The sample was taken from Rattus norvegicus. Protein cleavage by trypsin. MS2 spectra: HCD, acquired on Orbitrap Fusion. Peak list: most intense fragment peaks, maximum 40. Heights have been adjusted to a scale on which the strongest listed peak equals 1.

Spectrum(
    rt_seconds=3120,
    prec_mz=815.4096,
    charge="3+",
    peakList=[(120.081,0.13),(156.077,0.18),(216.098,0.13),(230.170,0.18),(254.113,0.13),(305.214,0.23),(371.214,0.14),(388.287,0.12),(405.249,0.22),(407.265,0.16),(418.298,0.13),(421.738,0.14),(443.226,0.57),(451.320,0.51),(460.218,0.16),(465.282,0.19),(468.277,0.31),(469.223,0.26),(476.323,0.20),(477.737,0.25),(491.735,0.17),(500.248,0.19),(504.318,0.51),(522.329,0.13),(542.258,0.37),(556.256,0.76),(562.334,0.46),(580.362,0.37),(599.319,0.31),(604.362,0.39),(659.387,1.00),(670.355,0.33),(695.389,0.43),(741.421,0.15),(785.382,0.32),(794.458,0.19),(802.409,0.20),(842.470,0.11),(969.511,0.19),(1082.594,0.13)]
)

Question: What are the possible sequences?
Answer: [TMTpro]-YMADM[Oxidation]NELFSQVDEK[TMTpro]
How sure: good
Other contenders: -

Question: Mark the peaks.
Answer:
  120.081 Imm-F
  305.214 whole tag
  451.320 y1
  468.277 b1
  580.362 y2
  599.319 b2
  670.355 b3
  695.389 y3
  785.382 b4
  794.458 y4